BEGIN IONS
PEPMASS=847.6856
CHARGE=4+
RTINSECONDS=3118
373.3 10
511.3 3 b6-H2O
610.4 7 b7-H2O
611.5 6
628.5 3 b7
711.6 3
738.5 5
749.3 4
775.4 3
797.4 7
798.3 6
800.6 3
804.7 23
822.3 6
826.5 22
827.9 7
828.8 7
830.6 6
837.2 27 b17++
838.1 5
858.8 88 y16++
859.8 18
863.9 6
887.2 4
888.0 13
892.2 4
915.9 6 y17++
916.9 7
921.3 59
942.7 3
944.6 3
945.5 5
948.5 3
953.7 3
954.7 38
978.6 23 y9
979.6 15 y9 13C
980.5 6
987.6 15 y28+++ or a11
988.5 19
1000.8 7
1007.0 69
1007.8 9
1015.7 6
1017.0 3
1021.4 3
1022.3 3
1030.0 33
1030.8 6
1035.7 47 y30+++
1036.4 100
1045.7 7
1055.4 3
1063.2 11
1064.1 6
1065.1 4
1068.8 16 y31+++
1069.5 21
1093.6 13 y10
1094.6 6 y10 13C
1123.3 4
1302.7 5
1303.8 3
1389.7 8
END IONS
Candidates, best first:
1. SPVSGTVTATNEDVAKDPGLINKDPYGSGWIAK [very high]
Formula: C149H235N39O51
Calculated mass: 3386.6994 Da
Mass error: +4.1 ppm
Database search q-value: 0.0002
Measured neutral mass: 3386.713 Da
Residues whose order the peaks leave open: S1-P2, S4-V7, T8-K16, P18-K23, P25-K33

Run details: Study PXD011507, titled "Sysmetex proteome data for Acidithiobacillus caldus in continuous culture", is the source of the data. The sample was taken from Acidithiobacillus caldus. Acetone-precipitated proteins dissolved in urea/thiourea, reduced with DTT, alkylated with iodoacetamide, digested with LysC then trypsin, desalted on STAGE tips; nano-LC with a 180 min gradient, Orbitrap MS/MS, positive mode, data-dependent acquisition. Sample details: strain: DSM 8584; genome: GCF_000175575.2; setting: axenic continuous culture, 38 °C; medium: Mackintosh basal salt medium with 5 mM potassium tetrathionate, pH 2.0. The digestion used trypsin. The instrument was LTQ Orbitrap Elite, and the fragmentation method was CID. Fragment masses are of low resolution, good to about 0.5 m/z.